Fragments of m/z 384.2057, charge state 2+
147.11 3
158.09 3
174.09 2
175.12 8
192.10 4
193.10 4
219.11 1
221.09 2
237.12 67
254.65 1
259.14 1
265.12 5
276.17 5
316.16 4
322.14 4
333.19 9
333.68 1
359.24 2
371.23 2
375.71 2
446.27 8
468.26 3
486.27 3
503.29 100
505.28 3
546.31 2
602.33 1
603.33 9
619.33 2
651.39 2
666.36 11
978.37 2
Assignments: 175.12 y1 | 276.17 y2 | 333.19 y3 | 446.27 y4 | 503.29 y5 | 666.36 y6 | 333.68 y6++ | 265.12 b2 | 322.14 b3 | 158.09 y1-NH3 | 259.14 y2-NH3 | 316.16 y3-NH3 | 486.27 y5-NH3 | 237.12 a2 | 193.10 int YG-CO | 221.09 int YG
Candidate sequences:
* TYGLGTR (very strong, 99%)
Molecular formula: C33H54N10O11
Explained intensity: 86%
Protein match: Leucine--tRNA ligase, cytoplasmic (Lars1, Q8BMJ2)
Location: 578-584

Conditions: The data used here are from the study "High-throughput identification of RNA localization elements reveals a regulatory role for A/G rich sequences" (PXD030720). The material is from Mus musculus. Sample conditions: material: RNA pull-down eluate from differentiated neuronal cell lysate; extract: desthiobiotinylated RNA affinity purification. The peptides come from proteins digested with trypsin. Measurements were performed with Q Exactive HF as the instrument. Charge deconvolution was applied to those fragments whose charge was readable.